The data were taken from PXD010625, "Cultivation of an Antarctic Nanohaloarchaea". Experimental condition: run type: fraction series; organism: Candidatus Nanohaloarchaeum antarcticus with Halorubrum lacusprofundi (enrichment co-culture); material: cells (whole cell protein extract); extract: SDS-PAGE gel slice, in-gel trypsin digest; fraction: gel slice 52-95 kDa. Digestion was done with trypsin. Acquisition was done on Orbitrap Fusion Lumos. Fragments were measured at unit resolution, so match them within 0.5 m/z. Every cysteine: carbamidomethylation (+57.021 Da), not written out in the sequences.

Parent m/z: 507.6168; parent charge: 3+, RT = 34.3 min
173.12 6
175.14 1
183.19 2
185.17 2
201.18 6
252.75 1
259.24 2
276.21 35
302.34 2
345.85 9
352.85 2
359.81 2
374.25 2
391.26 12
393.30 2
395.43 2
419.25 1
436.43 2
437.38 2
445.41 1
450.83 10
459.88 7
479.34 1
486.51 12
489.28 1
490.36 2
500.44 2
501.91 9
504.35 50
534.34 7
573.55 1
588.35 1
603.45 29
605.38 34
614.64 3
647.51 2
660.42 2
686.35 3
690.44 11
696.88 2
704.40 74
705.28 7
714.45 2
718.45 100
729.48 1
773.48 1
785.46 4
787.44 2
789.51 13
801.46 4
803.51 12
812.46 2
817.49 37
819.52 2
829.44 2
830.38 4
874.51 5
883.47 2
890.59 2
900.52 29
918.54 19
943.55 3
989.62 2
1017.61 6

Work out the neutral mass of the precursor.
1519.829 Da, calculated as (m/z − 1.00728) × 3.

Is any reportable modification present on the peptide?
Modifications to report: none.

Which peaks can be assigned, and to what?
276.21 is y2, 391.26 is y3, 504.35 is y4, 603.45 is y5, 704.40 is y6, 352.85 is y6++, 803.51 is y7, 534.34 is b4, 605.38 is b5, 718.45 is b6, 359.81 is b6++, 817.49 is b7, 918.54 is b8, 459.88 is b8++, 1017.61 is b9, 785.46 is y7-H2O, 393.30 is y7-H2O++, 900.52 is b8-H2O, 450.83 is b8-H2O++, 500.44 is b9-H2O++, 690.44 is a6, 789.51 is a7, 501.91 is prec-H2O+++, 705.28 is y6 isotope

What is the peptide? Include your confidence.
YRVDALVTVIDTR [99%]